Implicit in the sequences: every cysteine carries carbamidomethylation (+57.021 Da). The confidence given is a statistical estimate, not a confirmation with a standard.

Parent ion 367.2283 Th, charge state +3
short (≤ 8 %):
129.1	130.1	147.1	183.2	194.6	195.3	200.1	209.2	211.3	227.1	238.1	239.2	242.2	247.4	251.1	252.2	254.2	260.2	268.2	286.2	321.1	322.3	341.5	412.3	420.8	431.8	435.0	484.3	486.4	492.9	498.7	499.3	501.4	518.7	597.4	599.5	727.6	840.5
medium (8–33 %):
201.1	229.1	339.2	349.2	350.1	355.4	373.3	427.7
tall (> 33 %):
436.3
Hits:
#1 DIKELQLIK (0.99)
Modifications: none; Elemental formula: C50H90N12O15; Monoisotopic mass: 1098.6649 Da; Precursor error: -1.6 ppm; Bonds covered: 7 of 8; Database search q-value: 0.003; Source protein: Arginine repressor (argR, A6QH66); Location: 45-53; Species: Staphylococcus aureus; Neutral mass: 1098.663 Da
Peak labels:
m/z 129.1: y1-H2O
m/z 147.1: y1
m/z 201.1: a2
m/z 229.1: b2
m/z 251.1: y4^2+
m/z 260.2: y2
m/z 339.2: b3-H2O
m/z 355.4: b6-H2O^2+ or y3-H2O
m/z 373.3: y3
m/z 427.7: y7-NH3^2+ or y7-H2O^2+
m/z 436.3: y7^2+
m/z 486.4: b4
m/z 492.9: y8^2+
m/z 501.4: y4
m/z 599.5: b5
m/z 727.6: b6
m/z 840.5: b7

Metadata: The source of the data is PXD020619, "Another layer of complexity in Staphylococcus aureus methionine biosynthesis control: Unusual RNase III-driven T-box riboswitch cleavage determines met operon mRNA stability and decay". Organism: Staphylococcus aureus subsp. aureus str. Newman. Conditions of this sample: strain: Newman; material: cells; medium: chemically defined medium without methionine; treatment: methionine addition after methionine deprivation; dose: 10 mM methionine. For digestion, trypsin was used. Fragment m/z values are accurate only to about 0.5.